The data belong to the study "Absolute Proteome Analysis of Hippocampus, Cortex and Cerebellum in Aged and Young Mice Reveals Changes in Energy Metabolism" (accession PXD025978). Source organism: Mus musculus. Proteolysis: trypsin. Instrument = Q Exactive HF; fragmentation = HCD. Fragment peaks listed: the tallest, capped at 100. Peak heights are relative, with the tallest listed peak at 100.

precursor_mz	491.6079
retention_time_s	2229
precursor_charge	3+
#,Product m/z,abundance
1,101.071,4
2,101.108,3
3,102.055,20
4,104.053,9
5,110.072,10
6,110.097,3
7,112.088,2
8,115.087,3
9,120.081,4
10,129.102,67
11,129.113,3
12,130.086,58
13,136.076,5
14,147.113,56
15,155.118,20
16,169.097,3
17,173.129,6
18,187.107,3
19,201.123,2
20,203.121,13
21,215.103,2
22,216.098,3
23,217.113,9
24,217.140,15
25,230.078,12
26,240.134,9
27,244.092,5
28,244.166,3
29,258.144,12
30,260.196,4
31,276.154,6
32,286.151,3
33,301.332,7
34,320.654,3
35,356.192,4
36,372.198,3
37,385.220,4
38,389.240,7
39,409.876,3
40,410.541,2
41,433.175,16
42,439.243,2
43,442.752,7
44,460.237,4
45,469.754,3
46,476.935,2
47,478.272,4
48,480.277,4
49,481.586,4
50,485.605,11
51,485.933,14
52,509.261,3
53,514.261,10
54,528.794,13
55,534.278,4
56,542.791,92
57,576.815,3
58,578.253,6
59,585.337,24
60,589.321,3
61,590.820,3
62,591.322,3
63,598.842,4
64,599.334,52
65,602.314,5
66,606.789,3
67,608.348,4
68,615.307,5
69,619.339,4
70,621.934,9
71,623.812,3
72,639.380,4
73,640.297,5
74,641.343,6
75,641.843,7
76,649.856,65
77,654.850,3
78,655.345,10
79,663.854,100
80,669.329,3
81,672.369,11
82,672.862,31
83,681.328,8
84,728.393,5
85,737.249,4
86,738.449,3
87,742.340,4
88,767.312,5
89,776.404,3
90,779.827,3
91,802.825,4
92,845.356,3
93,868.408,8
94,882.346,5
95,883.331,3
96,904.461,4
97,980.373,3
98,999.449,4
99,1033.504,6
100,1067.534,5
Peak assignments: 147.113 is y1; 276.154 is y2; 389.240 is y3; 589.321 is y5; 480.277 is y8^2; 286.151 is b2; 385.220 is b3; 514.261 is b4; 615.307 is b5; 728.393 is b6; 442.752 is b7^2; 478.272 is b8^2; 542.791 is b9^2; 599.334 is b10^2; 663.854 is b11^2; 129.102 is y1-18; 130.086 is y1-17; 258.144 is y2-18; 585.337 is y10-18^2; 649.856 is y11-18^2; 356.192 is b6-17^2; 469.754 is b8-17^2; 1067.534 is b9-17; 534.278 is b9-17^2; 590.820 is b10-17^2; 654.850 is b11-18^2; 655.345 is b11-17^2; 129.113 is a1; 485.605 is p-18^3; 485.933 is p-17^3; 101.108 is immonium K; 102.055 is immonium E; 112.088 is immonium R-17; 591.322 is b10-17^2+i
Top candidate: REVETLRAELEK [near certain]
PTMs: none
Elemental formula: C62H109N19O22
Calculated monoisotopic mass: 1471.7995 Da
Precursor mass error: +1.6 ppm
Intensity explained: 63%
Bond coverage: 10 of 11
Taxon: Mus musculus
Observed mass: 1471.802 Da